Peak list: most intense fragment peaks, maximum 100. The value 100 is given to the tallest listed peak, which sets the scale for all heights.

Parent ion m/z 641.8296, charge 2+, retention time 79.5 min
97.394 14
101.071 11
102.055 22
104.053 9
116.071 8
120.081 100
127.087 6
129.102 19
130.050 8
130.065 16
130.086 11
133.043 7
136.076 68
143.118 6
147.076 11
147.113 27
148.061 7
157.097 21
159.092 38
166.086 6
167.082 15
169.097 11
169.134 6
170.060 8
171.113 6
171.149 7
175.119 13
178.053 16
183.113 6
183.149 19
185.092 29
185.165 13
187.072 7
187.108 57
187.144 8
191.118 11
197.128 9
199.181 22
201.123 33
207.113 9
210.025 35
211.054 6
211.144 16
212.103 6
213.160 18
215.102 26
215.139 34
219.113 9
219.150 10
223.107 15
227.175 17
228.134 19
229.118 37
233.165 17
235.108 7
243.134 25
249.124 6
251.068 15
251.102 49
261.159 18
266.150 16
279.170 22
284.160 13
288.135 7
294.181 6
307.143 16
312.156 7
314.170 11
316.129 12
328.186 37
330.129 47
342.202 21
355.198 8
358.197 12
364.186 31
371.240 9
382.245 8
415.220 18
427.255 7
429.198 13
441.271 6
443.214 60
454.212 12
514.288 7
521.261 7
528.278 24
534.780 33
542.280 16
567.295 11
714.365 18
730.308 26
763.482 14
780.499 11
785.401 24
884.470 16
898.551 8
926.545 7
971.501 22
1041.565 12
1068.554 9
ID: DVPSVAFLFC[+57.0215]K, confident
PTMs: carbamidomethylation on C10; Calculated mass: 1281.6427 Da; Mass error: +1.5 ppm; Backbone bonds with an ion: 9 of 10; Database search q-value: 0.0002; Protein: Uncharacterized protein (PLOB_00030783, A0ABN8MU74); Residues: 102-112; Neutral mass: 1281.645 Da
Peak identities: 120.081 immonium F, 129.102 y1-H2O, 130.086 y1-NH3, 133.043 immonium C(cam), 147.113 y1, 187.108 a2, 215.102 b2, 284.160 a3, 307.143 y2, 312.156 b3, 355.198 int. PSVA, 454.212 y3, 534.780 y9^2, 567.295 y4, 714.365 y5, 785.401 y6, 884.470 y7, 971.501 y8, 1068.554 y9

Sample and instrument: The sample originates from Porites lobata. Cleaved with trypsin. Spectra from Q Exactive, fragmentation method HCD.